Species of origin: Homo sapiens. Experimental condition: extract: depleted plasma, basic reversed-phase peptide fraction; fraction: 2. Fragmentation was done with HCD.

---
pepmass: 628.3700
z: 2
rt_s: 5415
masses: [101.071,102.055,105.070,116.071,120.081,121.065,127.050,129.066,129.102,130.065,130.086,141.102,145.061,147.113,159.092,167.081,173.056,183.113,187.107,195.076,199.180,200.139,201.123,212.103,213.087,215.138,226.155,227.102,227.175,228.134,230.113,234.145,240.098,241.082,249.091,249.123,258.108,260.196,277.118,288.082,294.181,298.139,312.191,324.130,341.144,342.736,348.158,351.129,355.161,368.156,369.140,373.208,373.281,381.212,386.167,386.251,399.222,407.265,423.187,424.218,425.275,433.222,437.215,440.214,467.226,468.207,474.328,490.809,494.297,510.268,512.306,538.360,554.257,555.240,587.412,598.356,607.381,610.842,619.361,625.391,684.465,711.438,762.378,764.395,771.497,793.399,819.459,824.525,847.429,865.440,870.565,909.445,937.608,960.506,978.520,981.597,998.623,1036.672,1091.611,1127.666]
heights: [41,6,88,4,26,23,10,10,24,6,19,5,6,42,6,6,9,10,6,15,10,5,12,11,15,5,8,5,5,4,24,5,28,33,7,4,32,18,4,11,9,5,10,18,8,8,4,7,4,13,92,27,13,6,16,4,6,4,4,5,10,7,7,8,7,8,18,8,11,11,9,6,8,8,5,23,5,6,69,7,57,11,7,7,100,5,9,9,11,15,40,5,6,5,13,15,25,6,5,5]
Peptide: QEQVSPLTLLK
Certainty: 0.90
Elemental formula: C56H98N14O18
Calculated mass: 1254.7184 Da
Matched intensity: 61%
Bonds covered: 10 of 10
Species: Homo sapiens
Precursor neutral mass: 1254.725 Da
Order taken from the database: none
Ions assigned: a1 101.071, imm(E) 102.055, y1-H2O 129.102, y1-NH3 130.086, y1 147.113, internal VS 187.107, internal LL-CO 199.180, internal QV-CO 200.139, internal LT 215.138, internal LL 227.175, internal QV 228.134, a2 230.113, b2-H2O 240.098, b2-NH3 241.082, b2 258.108, y2 260.196, internal PLT-H2O 294.181, internal PLT 312.191, y6^2 342.736, b3-H2O 368.156, b3-NH3 369.140, y3 373.281, b3 386.167, y7^2 386.251, internal SPLT 399.222, internal PLTL 425.275, b4-H2O 467.226, b4-NH3 468.207, y4 474.328, y9-H2O^2 490.809, internal PLTLL 538.360, b5-H2O 554.257, b5-NH3 555.240, y5 587.412, p-H2O^2 619.361, y6 684.465, b7-H2O 764.395, y7 771.497, b8-H2O 865.440, y8 870.565, b9-H2O 978.520, y9-NH3 981.597, y9 998.623, b10-H2O 1091.611, y10 1127.666